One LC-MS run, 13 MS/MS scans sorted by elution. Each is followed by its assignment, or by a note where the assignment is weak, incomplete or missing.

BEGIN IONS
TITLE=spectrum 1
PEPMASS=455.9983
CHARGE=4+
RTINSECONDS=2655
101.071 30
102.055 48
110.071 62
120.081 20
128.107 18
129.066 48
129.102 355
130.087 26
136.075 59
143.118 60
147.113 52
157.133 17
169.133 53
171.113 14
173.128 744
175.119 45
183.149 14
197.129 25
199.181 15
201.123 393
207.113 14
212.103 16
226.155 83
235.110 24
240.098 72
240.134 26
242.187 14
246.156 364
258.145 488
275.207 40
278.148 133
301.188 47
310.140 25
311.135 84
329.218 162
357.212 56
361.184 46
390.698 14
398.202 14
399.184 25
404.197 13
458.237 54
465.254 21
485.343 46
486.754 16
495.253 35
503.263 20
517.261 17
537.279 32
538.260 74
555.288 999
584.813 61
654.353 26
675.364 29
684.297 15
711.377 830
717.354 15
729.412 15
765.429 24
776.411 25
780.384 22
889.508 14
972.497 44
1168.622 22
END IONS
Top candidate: EQAVPKPVGGED(+14.02)EPVKK
Conf.: unlikely
Could also be: EQAVPKPVGGEDEPVK(+14.02)K, unlikely; EQAVPKPVGGEDE(+14.02)PVKK, unlikely
The doubt is over which residue is modified.
Fragment assignments, assuming the first: imm Q 101.071; a1 102.055; y1-H2O 129.102; y1-NH3 130.087; y1 147.113; b2-H2O 240.098; y2 275.207; b3-H2O 311.135; y8^2 458.237; y9^2 486.754; y11^2 584.813; y6 729.412; y9 972.497; y11 1168.622

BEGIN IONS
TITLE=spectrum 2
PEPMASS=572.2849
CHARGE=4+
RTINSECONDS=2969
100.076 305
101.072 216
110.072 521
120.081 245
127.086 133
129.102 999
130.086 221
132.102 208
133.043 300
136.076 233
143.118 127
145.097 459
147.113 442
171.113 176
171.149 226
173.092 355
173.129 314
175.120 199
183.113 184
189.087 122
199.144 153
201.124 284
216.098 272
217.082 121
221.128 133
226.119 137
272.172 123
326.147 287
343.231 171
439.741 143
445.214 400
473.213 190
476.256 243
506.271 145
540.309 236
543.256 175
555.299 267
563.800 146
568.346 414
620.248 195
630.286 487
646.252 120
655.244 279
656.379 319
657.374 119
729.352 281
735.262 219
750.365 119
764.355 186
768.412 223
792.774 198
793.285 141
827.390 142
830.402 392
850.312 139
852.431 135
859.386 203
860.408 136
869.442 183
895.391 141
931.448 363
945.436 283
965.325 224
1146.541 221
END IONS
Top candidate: none found

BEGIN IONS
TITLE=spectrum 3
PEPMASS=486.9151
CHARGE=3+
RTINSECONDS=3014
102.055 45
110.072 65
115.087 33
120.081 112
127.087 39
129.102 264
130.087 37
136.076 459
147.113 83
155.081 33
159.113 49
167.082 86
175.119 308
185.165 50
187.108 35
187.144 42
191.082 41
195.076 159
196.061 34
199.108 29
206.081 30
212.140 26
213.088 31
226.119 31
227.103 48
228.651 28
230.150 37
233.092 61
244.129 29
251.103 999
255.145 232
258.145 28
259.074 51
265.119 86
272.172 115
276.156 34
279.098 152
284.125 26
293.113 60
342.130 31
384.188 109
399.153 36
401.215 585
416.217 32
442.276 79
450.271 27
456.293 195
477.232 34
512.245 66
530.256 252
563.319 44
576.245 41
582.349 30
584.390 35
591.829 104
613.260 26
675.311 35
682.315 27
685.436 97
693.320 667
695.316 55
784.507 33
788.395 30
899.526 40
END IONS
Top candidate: no confident match

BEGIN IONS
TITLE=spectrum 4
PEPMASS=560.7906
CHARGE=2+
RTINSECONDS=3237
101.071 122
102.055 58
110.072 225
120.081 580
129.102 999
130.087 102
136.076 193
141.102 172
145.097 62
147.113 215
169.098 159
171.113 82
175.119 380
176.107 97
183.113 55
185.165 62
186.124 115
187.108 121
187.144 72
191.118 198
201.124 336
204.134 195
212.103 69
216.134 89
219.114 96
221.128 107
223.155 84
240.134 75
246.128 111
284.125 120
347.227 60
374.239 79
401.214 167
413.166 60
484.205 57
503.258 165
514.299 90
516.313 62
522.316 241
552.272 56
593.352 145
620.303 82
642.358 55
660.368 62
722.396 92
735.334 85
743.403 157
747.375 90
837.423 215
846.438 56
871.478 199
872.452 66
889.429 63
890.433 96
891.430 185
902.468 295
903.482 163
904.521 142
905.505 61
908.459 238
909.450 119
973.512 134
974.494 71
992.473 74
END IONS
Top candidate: KGSIN(+0.98)MDGLGK
Conf.: probable
Could also be: nothing close
Fragment assignments: y1-H2O 129.102; y1-NH3 130.087; y1 147.113; b2-NH3 169.098; b2 186.124; y2-NH3 187.108; y2 204.134; y4 374.239; parent-NH3^2 552.272; y6 620.303; y7 735.334; y10 992.473

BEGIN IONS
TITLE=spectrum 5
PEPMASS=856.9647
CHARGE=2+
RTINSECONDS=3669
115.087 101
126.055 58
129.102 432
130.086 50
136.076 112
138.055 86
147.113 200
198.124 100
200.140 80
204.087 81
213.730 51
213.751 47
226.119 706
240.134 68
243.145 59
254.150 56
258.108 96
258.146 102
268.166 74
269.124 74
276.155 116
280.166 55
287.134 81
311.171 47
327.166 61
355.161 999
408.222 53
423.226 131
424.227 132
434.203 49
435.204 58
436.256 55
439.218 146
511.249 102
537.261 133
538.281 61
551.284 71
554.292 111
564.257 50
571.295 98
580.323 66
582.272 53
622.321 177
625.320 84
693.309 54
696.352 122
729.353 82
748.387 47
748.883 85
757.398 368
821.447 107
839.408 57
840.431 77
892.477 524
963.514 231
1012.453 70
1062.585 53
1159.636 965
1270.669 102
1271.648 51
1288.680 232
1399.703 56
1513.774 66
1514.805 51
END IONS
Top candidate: no reliable match

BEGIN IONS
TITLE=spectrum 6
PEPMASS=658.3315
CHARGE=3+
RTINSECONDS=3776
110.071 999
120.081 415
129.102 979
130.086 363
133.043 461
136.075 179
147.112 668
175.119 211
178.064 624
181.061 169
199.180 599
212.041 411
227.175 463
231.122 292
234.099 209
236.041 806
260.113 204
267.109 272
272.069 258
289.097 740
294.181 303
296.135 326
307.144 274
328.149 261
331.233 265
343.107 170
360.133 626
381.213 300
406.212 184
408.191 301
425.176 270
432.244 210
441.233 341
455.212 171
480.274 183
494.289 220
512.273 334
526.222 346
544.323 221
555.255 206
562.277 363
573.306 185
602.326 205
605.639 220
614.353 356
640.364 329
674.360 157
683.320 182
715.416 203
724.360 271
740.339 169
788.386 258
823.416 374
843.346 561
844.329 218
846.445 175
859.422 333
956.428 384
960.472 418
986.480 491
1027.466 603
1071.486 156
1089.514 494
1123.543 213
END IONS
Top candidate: GTHT(+27.99)TPVKHYVDDISFK
Conf.: likely
Could also be: GT(+27.99)HTTPVKHYVDDISFK, unlikely
The doubt is over which residue is modified.
Fragment assignments, assuming the first: imm H 110.071; imm F 120.081; y1-H2O 129.102; y1-NH3 130.086; imm Y 136.075; y1 147.112; y2 294.181; b3 296.135; int(T(+27.99)TP) 328.149; y3 381.213; b4 425.176; y4 494.289; b5 526.222; y9^2 562.277; y15^3 605.639; y6 724.360; b13^2 740.339; b14-NH3^2 788.386; y7 823.416; y8 986.480; y9 1123.543

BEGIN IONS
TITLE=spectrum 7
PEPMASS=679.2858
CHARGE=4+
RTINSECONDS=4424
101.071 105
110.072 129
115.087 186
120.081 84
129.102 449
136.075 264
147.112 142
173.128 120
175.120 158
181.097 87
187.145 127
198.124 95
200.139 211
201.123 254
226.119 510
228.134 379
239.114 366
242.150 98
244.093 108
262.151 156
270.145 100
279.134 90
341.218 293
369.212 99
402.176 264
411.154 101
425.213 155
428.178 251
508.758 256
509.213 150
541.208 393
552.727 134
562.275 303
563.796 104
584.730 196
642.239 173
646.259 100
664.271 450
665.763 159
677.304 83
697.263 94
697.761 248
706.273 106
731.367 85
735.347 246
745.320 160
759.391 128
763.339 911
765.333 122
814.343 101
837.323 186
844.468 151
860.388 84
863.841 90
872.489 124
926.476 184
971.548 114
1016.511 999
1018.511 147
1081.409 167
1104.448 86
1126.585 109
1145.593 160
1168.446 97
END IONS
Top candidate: THYFDVPQSDVQDSPM(+15.99)C(+71.04)DHYSR
Conf.: possible
Could also be: nothing close
Fragment assignments: imm Q 101.071; imm H 110.072; imm F 120.081; imm Y 136.075; y1 175.120; b2 239.114; y2 262.151; b3 402.176; y3 425.213; int(PQSD) 428.178; y4 562.275; b5-H2O 646.259; b5 664.271; y5 677.304; a6 735.347; b6 763.339; b7 860.388; y14^2 863.841

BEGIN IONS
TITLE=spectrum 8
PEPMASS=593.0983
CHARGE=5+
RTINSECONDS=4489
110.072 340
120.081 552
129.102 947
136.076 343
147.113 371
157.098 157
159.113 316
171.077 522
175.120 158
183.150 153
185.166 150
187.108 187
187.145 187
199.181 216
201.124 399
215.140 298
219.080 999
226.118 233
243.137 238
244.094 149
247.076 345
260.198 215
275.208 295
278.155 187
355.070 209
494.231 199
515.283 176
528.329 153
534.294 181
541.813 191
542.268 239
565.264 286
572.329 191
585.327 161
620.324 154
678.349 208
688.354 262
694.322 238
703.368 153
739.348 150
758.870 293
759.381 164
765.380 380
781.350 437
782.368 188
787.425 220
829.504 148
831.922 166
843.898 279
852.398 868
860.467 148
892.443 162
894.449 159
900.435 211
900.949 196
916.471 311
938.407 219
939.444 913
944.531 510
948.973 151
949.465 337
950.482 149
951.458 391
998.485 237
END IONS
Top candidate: LPGHAGSVNEVVFHPEEPIVASC(+57.02)GSDKK isolated at M+1
Conf.: probable
Could also be: nothing close
Fragment assignments: imm H 110.072; imm F 120.081; y1-H2O 129.102; y1 147.113; a2 183.150; y3-NH3^2 187.108; y2 275.208; y5 534.294; b7 620.324; y6 694.322; y14^2 758.870; y7 781.350; y8 852.398; b17^2 900.435; y16^2 900.949; b18^2 948.973; y17^2 950.482; y9 951.458

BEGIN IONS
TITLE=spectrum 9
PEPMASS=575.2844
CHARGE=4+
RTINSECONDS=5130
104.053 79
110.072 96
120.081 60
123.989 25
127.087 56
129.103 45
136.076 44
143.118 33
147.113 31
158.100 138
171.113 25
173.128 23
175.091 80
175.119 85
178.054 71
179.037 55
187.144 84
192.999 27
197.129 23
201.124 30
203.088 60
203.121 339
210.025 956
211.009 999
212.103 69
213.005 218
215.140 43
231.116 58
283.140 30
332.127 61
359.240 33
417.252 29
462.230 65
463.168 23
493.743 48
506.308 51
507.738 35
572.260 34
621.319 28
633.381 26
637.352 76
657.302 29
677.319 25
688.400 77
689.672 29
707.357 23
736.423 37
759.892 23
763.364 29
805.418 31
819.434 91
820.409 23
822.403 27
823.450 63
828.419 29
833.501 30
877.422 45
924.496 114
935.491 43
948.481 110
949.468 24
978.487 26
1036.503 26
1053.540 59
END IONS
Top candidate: MVPNAEHSLAGHETSVMFAIR isolated at M+1
Conf.: probable
Could also be: nothing close
Fragment assignments: imm M 104.053; imm H 110.072; imm F 120.081; y1 175.119; a2 203.121; b2 231.116; int(PNA) 283.140; y3 359.240; y4 506.308; y5 637.352; y19^3 689.672; y6 736.423; y14^2 759.892; y7 823.450; y15^2 828.419; y8 924.496; y9 1053.540

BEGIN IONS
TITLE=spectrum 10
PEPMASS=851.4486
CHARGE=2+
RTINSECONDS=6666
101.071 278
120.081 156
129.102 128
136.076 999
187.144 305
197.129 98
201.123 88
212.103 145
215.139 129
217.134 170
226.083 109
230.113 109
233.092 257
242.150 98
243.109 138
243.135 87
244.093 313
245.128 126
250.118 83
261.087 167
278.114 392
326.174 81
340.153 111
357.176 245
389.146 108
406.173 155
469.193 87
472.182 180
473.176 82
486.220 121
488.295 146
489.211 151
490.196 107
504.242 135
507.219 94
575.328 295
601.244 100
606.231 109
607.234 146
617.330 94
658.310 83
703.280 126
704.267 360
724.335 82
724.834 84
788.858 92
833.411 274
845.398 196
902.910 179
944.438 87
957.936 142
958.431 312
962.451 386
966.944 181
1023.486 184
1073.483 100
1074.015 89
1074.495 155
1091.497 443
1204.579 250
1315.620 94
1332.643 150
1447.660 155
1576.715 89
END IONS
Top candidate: unidentified

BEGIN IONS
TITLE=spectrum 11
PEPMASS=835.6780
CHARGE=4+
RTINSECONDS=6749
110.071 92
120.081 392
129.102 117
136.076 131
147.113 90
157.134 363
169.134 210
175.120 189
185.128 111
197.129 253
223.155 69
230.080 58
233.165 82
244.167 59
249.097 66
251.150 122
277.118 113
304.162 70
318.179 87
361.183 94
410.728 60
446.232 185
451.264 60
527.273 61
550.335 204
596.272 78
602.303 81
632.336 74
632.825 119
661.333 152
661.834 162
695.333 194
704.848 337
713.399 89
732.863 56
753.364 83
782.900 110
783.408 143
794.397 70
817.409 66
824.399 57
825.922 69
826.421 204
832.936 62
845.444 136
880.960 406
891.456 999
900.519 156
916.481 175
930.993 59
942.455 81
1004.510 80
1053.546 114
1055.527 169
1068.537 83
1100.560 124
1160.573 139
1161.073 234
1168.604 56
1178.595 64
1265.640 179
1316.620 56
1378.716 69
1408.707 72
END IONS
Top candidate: HITVVYNNNFFEVPVYGSDNKPLNTSQLK isolated at M+2
Conf.: probable
Could also be: nothing close
Fragment assignments: imm H 110.071; imm F 120.081; y1-H2O 129.102; imm Y 136.076; y1 147.113; a2 223.155; b2 251.150; b4 451.264; b5 550.335; b6 713.399; y14^2 782.900; y14^2+i 783.408; y16^2 880.960; y8 900.519; b9 1055.527

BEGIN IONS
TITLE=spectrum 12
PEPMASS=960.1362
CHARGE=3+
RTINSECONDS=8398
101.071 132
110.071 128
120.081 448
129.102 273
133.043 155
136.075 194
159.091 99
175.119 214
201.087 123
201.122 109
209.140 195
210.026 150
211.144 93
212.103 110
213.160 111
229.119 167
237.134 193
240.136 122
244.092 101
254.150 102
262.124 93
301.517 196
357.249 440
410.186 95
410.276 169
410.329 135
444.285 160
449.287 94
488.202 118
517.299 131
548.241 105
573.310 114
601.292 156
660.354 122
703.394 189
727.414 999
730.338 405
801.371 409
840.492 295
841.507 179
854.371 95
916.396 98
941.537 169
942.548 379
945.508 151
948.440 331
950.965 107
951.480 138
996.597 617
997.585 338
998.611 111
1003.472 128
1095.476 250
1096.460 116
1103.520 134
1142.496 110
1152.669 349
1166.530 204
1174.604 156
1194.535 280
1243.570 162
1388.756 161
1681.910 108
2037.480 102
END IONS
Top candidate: RDSELEAFMVC(+57.02)QN(+0.98)EGIGVLPWSPLK isolated at M+2
Conf.: likely
Could also be: RDSELEAFMVC(+57.02)Q(+0.98)NEGIGVLPWSPLK isolated at M+2, unlikely; RDSELEAFMVC(+57.02)QNEGIGVLPWSPLK isolated at M+3, unlikely
Either deamidation, or the instrument picked a heavier isotope.
Fragment assignments, assuming the first: imm Q 101.071; imm F 120.081; y1-H2O 129.102; imm C(cam) 133.043; imm W 159.091; y3 357.249; y4 444.285; b4 488.202; b5 601.292; y6 727.414; b6 730.338; b7 801.371; y7 840.492; b8 948.440; y9 996.597

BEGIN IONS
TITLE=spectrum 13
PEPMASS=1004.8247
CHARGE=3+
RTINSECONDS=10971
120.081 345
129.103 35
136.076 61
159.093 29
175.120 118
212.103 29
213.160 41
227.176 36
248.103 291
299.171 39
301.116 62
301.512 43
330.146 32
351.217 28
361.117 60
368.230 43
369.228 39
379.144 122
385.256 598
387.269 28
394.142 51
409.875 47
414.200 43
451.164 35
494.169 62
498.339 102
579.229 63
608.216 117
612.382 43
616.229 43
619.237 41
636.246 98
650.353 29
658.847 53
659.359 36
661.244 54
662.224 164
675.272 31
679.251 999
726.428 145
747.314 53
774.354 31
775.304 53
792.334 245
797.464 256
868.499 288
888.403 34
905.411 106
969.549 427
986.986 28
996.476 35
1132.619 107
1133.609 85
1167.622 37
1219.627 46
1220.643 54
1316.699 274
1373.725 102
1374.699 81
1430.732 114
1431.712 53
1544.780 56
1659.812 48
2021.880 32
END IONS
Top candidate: (+43.01)-GFMDNALLVFTTDNGGPSYTAANNLPLR
Conf.: probable
Could also be: nothing close
Fragment assignments: imm F 120.081; imm Y 136.076; y1 175.120; int(GGP) 212.103; int(LV) 213.160; int(LL) 227.176; b2 248.103; int(NAL) 299.171; int(DNA) 301.116; int(MDN) 361.117; y3-NH3 368.230; b3 379.144; y3 385.256; int(FMD) 394.142; int(DNAL) 414.200; b4 494.169; y4 498.339; b5 608.216; y5 612.382; y12^2 658.847; b6-H2O 661.244; b6-NH3 662.224; b6 679.251; y6 726.428; b7-NH3 775.304; b7 792.334; y7 797.464; y8 868.499; b8-NH3 888.403; b8 905.411; y9 969.549; y19-NH3^2 996.476; y10 1132.619; y22^2 1167.622; y12 1316.699; y13 1373.725; y14 1430.732; y15 1544.780; y16 1659.812

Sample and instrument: Sampled organism(s): Dreissena rostriformis bugensis. Sample details: material: digestive gland. The sample was digested using trypsin. Data acquired on Q Exactive HF-X.